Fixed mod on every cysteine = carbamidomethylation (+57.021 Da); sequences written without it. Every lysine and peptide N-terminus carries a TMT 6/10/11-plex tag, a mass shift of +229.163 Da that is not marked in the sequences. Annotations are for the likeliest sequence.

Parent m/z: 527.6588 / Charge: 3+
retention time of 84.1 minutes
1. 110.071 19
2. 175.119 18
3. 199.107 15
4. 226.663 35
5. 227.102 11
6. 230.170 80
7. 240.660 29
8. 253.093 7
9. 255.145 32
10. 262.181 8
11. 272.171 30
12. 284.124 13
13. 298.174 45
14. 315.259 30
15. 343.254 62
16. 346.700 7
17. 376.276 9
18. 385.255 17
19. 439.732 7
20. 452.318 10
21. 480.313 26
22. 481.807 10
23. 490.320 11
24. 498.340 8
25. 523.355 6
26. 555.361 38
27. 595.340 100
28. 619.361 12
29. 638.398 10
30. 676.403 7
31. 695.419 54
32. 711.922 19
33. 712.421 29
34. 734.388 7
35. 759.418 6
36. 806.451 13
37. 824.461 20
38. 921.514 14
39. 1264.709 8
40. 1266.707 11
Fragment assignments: 376.276 (y1), 619.361 (y4), 734.388 (y5), 343.254 (b1), 490.320 (b2), 481.807 (b4++), 315.259 (a1), 230.170 (intact tag)
Top candidate: IFKDEGGK
How sure: 99%
Other candidates: -
Modifications: only the fixed ones
Chemical formula: C64[13C]12H124N13[15N]3O19
Calculated mass: 1579.9542 Da
Error: +0.2 ppm
Matched intensity: 25%
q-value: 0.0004
Order taken from the database: E5-G7
Probably mixed in: LHDPEGM(+15.99)GIIPR, charge 3, m/z 527.29; its peaks: 175.119 (y1), 272.171 (y2), 385.255 (y3), 480.313 (b2), 498.340 (y4), 555.361 (y5), 595.340 (b3), 759.418 (y7)

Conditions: Sample source (organism): Sus scrofa domesticus. Sample details: material: lung tissue; tmt mix: control and hydrogen sulfide inhalation lung samples; fraction: fraction 4. Digestion protease: trypsin. Note that the data were acquired on Orbitrap Fusion Lumos with HCD fragmentation.